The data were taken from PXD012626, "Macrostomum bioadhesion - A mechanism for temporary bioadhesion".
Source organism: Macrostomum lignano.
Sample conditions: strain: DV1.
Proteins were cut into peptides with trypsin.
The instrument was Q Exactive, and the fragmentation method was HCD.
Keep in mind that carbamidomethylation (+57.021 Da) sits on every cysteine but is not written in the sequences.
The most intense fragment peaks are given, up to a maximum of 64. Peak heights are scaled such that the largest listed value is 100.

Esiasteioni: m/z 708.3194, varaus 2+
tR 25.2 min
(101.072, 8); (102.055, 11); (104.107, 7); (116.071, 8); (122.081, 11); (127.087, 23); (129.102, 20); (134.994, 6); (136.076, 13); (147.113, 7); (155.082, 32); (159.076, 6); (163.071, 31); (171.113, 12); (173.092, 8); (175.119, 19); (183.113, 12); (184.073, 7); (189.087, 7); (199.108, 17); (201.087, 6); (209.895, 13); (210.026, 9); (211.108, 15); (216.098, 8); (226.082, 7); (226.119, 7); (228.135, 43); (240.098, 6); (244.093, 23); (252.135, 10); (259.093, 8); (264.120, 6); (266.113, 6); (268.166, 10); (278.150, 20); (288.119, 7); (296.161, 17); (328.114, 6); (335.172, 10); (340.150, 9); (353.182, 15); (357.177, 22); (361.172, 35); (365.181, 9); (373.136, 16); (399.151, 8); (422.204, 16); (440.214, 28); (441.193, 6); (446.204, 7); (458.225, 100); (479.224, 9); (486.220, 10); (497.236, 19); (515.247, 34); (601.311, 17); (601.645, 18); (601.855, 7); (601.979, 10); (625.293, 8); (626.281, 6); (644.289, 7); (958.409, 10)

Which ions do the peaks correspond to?
y2: 163.071
y3: 264.120
y4: 361.172
y5: 458.225
y6: 515.247
b2: 228.135
b3: 357.177
b4: 486.220
b6: 644.289
b9: 958.409
y5-H2O: 440.214
y6-H2O: 497.236
y7-H2O: 625.293
b2-NH3: 211.108
b3-NH3: 340.150
b6-H2O: 626.281
internal-GP-CO: 127.087
internal-GP: 155.082
internal-SA: 159.076
internal-PT-CO: 171.113
internal-AE-CO: 173.092
internal-TS: 189.087
internal-PT: 199.108
internal-AE: 201.087
internal-NE-CO: 216.098
internal-NE-H2O: 226.082
internal-NE: 244.093
internal-GPP: 252.135
internal-EE: 259.093
internal-PPT-H2O: 278.150
internal-ESA: 288.119
internal-PPT: 296.161
internal-GPPT: 353.182
internal-NEE: 373.136
imm. Q: 101.072
imm. E: 102.055

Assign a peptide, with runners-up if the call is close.
LNEESAEQGPPTSG
Confidence: 99%

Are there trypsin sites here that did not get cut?
No missed cleavages.

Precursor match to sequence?
Calc. m/z 708.3179, error +2.1 ppm.